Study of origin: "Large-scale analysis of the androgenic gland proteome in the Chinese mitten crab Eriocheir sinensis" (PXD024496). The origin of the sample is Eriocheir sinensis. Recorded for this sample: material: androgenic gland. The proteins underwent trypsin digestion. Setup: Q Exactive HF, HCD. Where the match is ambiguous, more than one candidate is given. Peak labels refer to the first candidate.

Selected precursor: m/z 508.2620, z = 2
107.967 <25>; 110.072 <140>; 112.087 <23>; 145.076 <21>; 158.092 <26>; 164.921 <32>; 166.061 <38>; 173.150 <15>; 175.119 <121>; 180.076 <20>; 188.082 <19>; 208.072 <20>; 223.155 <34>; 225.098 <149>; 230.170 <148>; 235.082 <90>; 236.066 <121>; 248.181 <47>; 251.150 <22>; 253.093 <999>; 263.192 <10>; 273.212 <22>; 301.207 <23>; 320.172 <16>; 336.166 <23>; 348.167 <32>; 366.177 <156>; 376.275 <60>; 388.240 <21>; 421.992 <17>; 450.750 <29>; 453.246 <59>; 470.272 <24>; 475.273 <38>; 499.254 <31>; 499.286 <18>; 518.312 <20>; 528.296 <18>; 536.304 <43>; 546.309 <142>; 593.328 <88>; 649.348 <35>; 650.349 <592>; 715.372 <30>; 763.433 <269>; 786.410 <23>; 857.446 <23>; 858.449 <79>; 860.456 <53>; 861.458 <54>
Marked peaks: 376.28 [y1+], 536.30 [y2+], 593.33 [y3+], 650.35 [y4+], 763.43 [y5+], 450.75 [y6++], 253.09 [b2+], 366.18 [b3+], 235.08 [b2-H2O+], 348.17 [b3-H2O+], 225.10 [a2+], 499.25 [prec-H2O++], 223.16 [int. HI-CO], 251.15 [int. HI], 110.07 [imm(H)], 230.17 [intact tag]
Shortlist:
1. DHIGGC[Carbamidomethyl]K[TMT6plex] (firm)
Molecular formula: C39[13C]4H71N12[15N]O13S | Precursor error: -2.5 ppm | Protein match: Hemocyanin subunit 1 (A0A8K1X2Y2) | Location: 42-48 | Precursor neutral mass: 1014.509 Da | Stretches of unproven order: none